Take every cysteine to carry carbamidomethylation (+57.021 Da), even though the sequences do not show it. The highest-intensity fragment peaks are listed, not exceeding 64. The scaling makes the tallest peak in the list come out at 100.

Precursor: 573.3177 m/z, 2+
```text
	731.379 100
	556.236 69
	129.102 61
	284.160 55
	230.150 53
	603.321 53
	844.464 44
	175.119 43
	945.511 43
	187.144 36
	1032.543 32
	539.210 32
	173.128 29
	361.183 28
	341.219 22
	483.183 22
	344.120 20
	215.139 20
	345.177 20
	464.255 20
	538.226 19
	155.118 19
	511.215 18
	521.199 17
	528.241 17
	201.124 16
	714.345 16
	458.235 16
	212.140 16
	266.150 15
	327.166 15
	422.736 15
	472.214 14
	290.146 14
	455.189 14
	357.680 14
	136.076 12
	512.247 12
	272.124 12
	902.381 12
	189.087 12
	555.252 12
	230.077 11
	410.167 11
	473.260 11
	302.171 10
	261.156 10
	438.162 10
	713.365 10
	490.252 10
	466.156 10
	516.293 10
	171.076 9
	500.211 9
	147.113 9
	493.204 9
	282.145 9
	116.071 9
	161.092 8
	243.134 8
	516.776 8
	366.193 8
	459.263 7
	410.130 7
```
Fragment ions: 175.12 y1 +R; 290.15 y2 +D; 361.18 y3 +A; 603.32 y4 +K(+114.04); 731.38 y5 +Q; 366.19 y5^2+; 844.46 y6 +I; 422.74 y6^2+; 945.51 y7 +T; 473.26 y7^2+; 1032.54 y8 +S; 516.78 y8^2+; 201.12 b2 +LS; 302.17 b3 +T; 713.37 y5-H2O; 357.68 y5-NH3^2+; 464.26 y7-H2O^2+; 284.16 b3-H2O; 173.13 a2; 161.09 ST-CO internal; 171.08 ST-H2O internal; 187.14 TI-CO internal; 189.09 ST internal; 215.14 TI internal
Hits:
1. LSTIQK(+114.04)ADR - firm
Molecular formula: C47H84N16O17
Explained intensity: 48%
Cleavages seen: 8 of 8
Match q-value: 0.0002
Source protein: p-loop containing nucleoside triphosphate hydrolase protein (A0A0F7SFD7)
Location: 1292-1300
Neutral mass: 1144.621 Da
Order taken from the database: none

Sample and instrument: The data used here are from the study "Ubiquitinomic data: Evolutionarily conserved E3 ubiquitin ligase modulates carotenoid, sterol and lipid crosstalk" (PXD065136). The sample was obtained from Phaffia rhodozyma. Sample conditions: strain: CBS 6938; genotype: wild type; material: cells; time: 12 h culture; extract: K-ε-GG ubiquitin remnant peptide enrichment. Cleaved with trypsin. MS instrument: Q Exactive HF-X | fragmentation: HCD.